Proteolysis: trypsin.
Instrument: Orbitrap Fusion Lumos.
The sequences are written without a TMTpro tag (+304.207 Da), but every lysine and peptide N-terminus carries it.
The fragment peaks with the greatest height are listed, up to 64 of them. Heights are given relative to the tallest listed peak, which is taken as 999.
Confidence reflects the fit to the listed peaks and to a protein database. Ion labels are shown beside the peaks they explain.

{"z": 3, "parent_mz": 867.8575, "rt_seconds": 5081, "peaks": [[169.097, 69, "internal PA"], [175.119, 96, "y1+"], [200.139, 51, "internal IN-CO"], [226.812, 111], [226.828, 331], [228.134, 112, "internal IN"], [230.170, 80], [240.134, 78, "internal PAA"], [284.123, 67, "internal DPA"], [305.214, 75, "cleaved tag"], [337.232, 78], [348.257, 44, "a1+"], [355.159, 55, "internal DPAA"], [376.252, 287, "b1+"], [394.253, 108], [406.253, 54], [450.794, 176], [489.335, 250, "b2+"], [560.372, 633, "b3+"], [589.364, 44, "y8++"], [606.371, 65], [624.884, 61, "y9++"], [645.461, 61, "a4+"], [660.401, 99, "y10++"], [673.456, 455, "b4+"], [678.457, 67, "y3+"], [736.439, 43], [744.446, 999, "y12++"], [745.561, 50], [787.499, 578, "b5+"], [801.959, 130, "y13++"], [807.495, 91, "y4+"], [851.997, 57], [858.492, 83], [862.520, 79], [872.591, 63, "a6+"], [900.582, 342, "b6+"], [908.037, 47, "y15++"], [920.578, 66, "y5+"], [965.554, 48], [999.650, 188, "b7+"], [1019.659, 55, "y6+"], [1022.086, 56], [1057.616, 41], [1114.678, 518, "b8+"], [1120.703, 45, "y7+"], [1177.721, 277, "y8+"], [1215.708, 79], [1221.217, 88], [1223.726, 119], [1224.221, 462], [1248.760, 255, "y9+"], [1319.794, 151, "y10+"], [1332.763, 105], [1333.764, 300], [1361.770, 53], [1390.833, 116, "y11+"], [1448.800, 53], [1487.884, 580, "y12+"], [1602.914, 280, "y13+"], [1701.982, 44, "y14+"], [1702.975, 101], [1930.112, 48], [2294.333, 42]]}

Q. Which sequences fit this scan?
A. ALAINLVDPAAAGTVIEKAR, probability 0.99

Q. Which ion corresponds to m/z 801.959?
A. Peak m/z 801.959 -> y13++: the last 13 residues (DPAAAGTVIEKAR), charge 2+.

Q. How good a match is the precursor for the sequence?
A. The calculated m/z is 867.8576, so the error is -0.2 ppm.